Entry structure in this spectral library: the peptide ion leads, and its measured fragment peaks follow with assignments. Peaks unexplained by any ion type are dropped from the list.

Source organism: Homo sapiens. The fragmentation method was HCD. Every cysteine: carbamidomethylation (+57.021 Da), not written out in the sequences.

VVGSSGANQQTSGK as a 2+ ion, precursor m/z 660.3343
147.1124|6 y1;
171.1493|100 a2;
199.1440|38 b2;
204.1349|6 y2;
256.1673|8 b3;
291.1667|7 y3;
392.2141|8 y4;
762.3734|25 y7;
833.4023|9 y8;
890.4278|28 y9;
977.4583|24 y10;
1121.5156|50 y12
Reliability: firm